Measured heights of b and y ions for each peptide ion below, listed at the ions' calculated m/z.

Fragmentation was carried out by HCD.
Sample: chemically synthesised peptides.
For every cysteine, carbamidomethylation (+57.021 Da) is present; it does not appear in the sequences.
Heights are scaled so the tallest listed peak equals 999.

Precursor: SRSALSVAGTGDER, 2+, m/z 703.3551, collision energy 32
175.119 140 y1
244.140 50 b2
304.162 999 y2
331.172 20 b3
515.294 20 b5
602.326 20 b6
634.279 50 y6
659.839 20 y13^2
701.394 50 b7
705.316 90 y7
772.431 60 b8
804.385 40 y8
829.453 20 b9
891.417 120 y9
930.500 20 b10
1004.501 50 y10
1075.538 40 y11
1102.549 819 b12
1162.570 100 y12
1231.591 60 b13

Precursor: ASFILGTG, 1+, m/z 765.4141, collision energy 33
159.076 143 b2
177.087 102 y2
234.108 61 y3
306.145 999 b3
347.193 82 y4
419.229 693 b4
460.277 41 y5
532.313 82 b5
589.334 61 b6

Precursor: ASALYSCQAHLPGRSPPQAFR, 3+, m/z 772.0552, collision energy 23
159.076 40 b2
175.119 20 y1
230.114 130 b3
343.198 210 b4
506.261 70 b5
508.275 20 y9^2
556.802 490 y10^2
593.293 10 b6
613.344 170 y11^2
681.873 170 y12^2
715.389 30 y6
717.392 140 y13^2
756.872 20 b14^2
781.421 110 y14^2
800.388 30 b15^2
802.421 30 y7
861.436 260 y15^2
881.382 10 b8
897.441 10 b17^2
904.952 999 y16^2
952.419 30 b9
986.484 969 y17^2
1043.026 150 y18^2
1070.523 20 b20^2
1078.545 80 y19^2
1089.478 70 b10
1122.061 20 y20^2
1202.562 100 b11

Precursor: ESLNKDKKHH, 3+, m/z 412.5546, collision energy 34
156.077 999 y1
217.082 20 b2
275.166 100 y4^2
293.136 120 y2
332.680 20 y5^2
396.727 70 y6^2
421.231 90 y3
453.749 160 y7^2
510.291 40 y8^2
540.793 40 b9^2
549.326 50 y4
553.807 30 y9^2
664.353 80 y5
792.448 20 y6

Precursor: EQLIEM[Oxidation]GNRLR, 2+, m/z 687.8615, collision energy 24
175.119 599 y1
258.108 200 b2
381.706 400 y6^2
623.340 999 y10^2
1200.604 200 b10

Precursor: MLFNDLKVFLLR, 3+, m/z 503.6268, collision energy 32
175.119 130 y1
245.132 160 b2
288.203 50 y2
388.263 60 y6^2
401.287 100 y3
444.805 90 y7^2
502.319 80 y8^2
548.355 430 y4
559.340 320 y9^2
621.270 20 b5
632.874 999 y10^2
647.424 679 y5
689.416 509 y11^2
775.519 380 y6
888.603 160 y7
1003.630 140 y8
1117.673 120 y9

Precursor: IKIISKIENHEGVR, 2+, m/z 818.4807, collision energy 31
175.119 200 y1
242.186 709 b2
331.209 290 y3
355.270 769 b3
460.251 110 y4
468.354 180 b4
541.291 30 y9^2
555.386 110 b5
584.807 240 y10^2
597.310 130 y5
641.349 330 y11^2
683.481 160 b6
697.891 599 y12^2
711.353 320 y6
761.939 330 y13^2
796.565 130 b7
840.396 539 y7
925.608 40 b8
953.480 759 y8
1039.651 40 b9
1081.575 390 y9
1168.607 999 y10
1281.691 619 y11
1394.775 230 y12

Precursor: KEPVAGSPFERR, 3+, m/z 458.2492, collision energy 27
166.114 10 y2^2
175.119 10 y1
258.145 30 b2
331.220 10 y2
424.722 20 y7^2
460.241 90 y8^2
509.775 40 y9^2
558.301 999 y10^2
622.823 150 y11^2

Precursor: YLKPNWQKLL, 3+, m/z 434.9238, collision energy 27
132.102 400 y1
245.186 270 y2
277.155 170 b2
308.676 20 b5^2
344.213 50 y5^2
373.281 250 y3
401.716 20 b6^2
405.250 20 b3
449.761 430 y7^2
501.340 160 y4
513.808 909 y8^2
570.350 649 y9^2
586.335 70 b9^2
616.345 110 b5
687.419 120 y5
801.462 80 y6
802.425 70 b6
898.515 999 y7
930.483 80 b7

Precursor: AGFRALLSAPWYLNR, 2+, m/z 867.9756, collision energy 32
175.119 739 y1
276.134 40 b3
289.162 100 y2
402.246 160 y3
432.235 490 b4
492.785 170 b10^2
503.272 40 b5
565.309 110 y4
585.825 50 b11^2
616.357 60 b6
667.356 170 b12^2
729.441 190 b7
730.412 120 y12^2
803.946 130 y13^2
816.473 210 b8
848.441 999 y6
887.510 869 b9
919.478 340 y7
1006.510 869 y8
1119.595 619 y9
1170.642 440 b11
1232.679 410 y10
1303.716 609 y11
1333.705 290 b12
1446.789 110 b13
1560.832 200 b14

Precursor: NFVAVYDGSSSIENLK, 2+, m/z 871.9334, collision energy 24
147.113 118 y1
262.119 353 b2
361.187 646 b3
432.224 588 b4
503.282 118 y4
531.293 235 b5
703.398 59 y6
741.378 118 y14^2
790.430 118 y7
809.383 59 b7
934.484 294 y9
1049.511 353 y10
1212.574 999 y11
1311.643 294 y12
1382.680 588 y13
1481.748 118 y14

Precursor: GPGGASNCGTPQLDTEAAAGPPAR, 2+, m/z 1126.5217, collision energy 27
175.119 60 y1
340.162 50 b5
440.262 150 y4
497.283 270 y5
541.237 70 b7
568.320 140 y6
639.357 130 y7
701.267 50 b8
710.394 100 y8
859.336 210 b10
940.485 150 y10
1055.512 140 y11
1098.011 50 y23^2
1168.596 140 y12
1312.559 60 b14
1393.707 999 y14
1494.755 50 y15
1542.649 50 b16
1551.776 190 y16
1711.807 130 y17